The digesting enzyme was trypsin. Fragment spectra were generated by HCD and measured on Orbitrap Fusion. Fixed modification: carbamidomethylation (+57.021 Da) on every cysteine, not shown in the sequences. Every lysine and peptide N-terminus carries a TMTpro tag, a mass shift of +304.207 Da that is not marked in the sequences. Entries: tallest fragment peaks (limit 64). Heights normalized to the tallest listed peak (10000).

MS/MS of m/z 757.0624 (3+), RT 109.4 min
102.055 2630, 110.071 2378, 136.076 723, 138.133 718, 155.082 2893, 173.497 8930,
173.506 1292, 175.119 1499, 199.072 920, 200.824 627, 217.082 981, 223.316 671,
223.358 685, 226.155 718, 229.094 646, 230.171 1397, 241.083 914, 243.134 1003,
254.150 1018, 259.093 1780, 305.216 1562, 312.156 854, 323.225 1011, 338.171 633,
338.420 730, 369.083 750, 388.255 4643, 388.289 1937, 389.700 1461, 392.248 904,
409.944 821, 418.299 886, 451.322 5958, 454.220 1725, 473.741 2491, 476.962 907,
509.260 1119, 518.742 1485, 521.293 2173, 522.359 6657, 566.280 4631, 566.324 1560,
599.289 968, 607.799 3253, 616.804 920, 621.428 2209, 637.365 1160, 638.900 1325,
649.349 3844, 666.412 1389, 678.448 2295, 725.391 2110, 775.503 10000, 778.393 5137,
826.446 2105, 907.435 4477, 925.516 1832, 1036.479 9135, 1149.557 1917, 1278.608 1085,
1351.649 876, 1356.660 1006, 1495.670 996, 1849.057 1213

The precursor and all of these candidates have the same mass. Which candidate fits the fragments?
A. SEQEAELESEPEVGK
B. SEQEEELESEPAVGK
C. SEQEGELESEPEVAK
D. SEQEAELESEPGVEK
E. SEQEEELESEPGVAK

Final answer: E, SEQEEELESEPGVAK. Matching the b and y ions to the spectrum gives 5 for A, 12 for B, 7 for C, 5 for D and 14 for E.

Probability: 0.99
Fragment assignments: 451.322 -> y1 | 522.359 -> y2 | 621.428 -> y3 | 678.448 -> y4 | 775.503 -> y5 | 388.255 -> y5 2+ | 392.248 -> b1 | 521.293 -> b2 | 649.349 -> b3 | 778.393 -> b4 | 907.435 -> b5 | 1036.479 -> b6 | 1149.557 -> b7 | 1278.608 -> b8 | 155.082 -> int(PG) | 199.072 -> int(ES-H2O) | 217.082 -> int(ES) | 241.083 -> int(EE-H2O) | 243.134 -> int(EL) | 254.150 -> int(PGV) | 259.093 -> int(EE) | 102.055 -> E immonium | 305.216 -> whole tag
Probable second peptide in the scan: FNAHGDANTIVCNTK (3+), giving 566.324 -> b2 | 637.365 -> b3 | 666.412 -> y3 | 826.446 -> y4 | 925.516 -> y5